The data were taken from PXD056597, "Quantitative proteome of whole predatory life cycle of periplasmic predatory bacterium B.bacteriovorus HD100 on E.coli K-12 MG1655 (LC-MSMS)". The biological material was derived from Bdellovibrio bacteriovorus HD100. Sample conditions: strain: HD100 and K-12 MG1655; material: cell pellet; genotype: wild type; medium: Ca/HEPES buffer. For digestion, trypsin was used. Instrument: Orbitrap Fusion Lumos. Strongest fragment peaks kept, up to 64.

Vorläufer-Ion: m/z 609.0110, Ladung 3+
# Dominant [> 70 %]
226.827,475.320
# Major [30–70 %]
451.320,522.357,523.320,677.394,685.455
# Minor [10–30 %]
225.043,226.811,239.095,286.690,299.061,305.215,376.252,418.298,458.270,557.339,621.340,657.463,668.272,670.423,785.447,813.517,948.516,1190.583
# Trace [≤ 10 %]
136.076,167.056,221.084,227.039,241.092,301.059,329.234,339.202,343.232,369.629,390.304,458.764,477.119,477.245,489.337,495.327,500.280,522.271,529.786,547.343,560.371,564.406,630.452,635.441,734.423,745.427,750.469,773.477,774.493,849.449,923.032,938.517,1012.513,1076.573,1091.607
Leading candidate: [TMTpro]-LGPIQYDLVSLM[Oxidation]R
Certainty: confident
Modifications: a TMTpro tag on the N-terminus and oxidation on M12
Elemental formula: C76[13C]7H138N18[15N]2O23S
Calculated monoisotopic mass: 1824.0140 Da
Precursor error: -1.5 ppm
Explained intensity: 40%
Backbone bonds with an ion: 8 of 12
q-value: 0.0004
Protein: Aminoglycoside phosphotransferase domain-containing protein (Bd0154, Q6MRD4)
Neutral mass: 1824.011 Da
Residues whose order the peaks leave open: P3-I4, S10-R13
Peak identities:
522.271	y4
621.340	y5
734.423	y6
849.449	y7
1012.513	y8
418.298	b1
475.320	b2
685.455	b4
813.517	b5
1091.607	b7
458.270	y4-CH4SO
557.339	y5-CH4SO
670.423	y6-CH4SO
785.447	y7-CH4SO
948.516	y8-CH4SO
1076.573	y9-CH4SO
390.304	a1
657.463	a4
339.202	int PIQ
136.076	imm(Y)
305.215	tag ion